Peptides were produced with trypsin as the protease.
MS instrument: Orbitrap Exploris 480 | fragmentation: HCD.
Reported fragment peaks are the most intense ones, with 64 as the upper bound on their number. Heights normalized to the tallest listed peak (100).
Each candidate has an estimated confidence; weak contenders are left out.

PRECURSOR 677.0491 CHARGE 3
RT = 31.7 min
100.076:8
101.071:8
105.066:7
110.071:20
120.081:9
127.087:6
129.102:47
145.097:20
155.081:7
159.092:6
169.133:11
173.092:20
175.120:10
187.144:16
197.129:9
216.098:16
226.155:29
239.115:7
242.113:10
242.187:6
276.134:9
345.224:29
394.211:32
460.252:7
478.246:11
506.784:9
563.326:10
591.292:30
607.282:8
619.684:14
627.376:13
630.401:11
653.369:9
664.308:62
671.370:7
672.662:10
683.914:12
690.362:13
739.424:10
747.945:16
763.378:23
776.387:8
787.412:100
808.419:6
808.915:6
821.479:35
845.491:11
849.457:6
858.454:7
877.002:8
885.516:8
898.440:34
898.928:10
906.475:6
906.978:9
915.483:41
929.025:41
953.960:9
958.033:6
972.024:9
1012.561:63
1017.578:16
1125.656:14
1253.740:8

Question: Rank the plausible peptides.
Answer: ATSQFQIKLPKPVMDIGR
Estimated confidence: 99%
Other candidates: -

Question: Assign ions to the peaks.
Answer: Q immonium = 101.07 | F immonium = 120.08 | a2 = 145.10 | b2-H2O = 155.08 | int. PV-CO = 169.13 | b2 = 173.09 | y1 = 175.12 | int. PV = 197.13 | int. SQ = 216.10 | int. PK = 226.16 | b3-H2O = 242.11 | int. IK = 242.19 | int. QF = 276.13 | y3 = 345.22 | y7^2 = 394.21 | y4 = 460.25 | y9^2 = 506.78 | y10^2 = 563.33 | y5 = 591.29 | y16^3 = 619.68 | y11^2 = 627.38 | y17^3 = 653.37 | p-NH3^3 = 671.37 | y12^2 = 683.91 | y6 = 690.36 | y13^2 = 747.95 | b7 = 776.39 | y7 = 787.41 | y14^2 = 821.48 | y15-NH3^2 = 877.00 | y15^2 = 885.52 | y16^2 = 929.03 | y9 = 1012.56 | b9 = 1017.58 | y11 = 1253.74